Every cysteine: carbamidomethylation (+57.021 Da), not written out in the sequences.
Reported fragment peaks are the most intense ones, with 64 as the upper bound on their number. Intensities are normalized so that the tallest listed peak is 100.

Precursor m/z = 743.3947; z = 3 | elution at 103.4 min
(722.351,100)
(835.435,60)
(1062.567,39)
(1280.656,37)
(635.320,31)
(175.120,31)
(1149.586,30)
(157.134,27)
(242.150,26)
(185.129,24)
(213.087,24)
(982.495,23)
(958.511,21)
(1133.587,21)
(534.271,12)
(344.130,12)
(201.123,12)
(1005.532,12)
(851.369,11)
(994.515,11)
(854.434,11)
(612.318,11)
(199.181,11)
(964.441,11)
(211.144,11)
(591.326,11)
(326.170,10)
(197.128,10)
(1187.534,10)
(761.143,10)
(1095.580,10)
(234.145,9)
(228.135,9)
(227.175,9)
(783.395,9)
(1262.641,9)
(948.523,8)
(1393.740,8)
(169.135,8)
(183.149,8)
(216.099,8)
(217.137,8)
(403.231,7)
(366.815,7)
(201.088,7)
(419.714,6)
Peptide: GALAATRPDELAGGLLSTMVER
P(correct): 99%
Lower-ranked matches: none
Precursor mass error: -0.4 ppm | Intensity explained: 77% | Cleavages seen: 13 of 21 | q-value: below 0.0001 | Species: Paracoccus denitrificans | Measured neutral mass: 2227.162 Da
What each peak is:
y6	722.351
y7	835.435
y10	1062.567
b14	1280.656
y5	635.320
y1	175.120
b12-NH3	1149.586
internal-AL-CO	157.134
b3	242.150
internal-AL	185.129
internal-PD	213.087
b10	982.495
y18^2	958.511
y11	1133.587
y4	534.271
internal-LS	201.123
y9	1005.532
b13^2	612.318
internal-LL-CO	199.181
b11	1095.580
internal-GGL	228.135
internal-LL	227.175
b14-H2O	1262.641
y8	948.523
b15	1393.740
y3	403.231

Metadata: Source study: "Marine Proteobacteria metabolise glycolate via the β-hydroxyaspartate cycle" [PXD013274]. This one is from Paracoccus denitrificans PD1222. The sample: strain: PD1222; material: cells; time: mid-exponential phase; extract: SDS lysate, tryptic peptides (SP3). Digestion protease: trypsin. The instrument used was Q Exactive.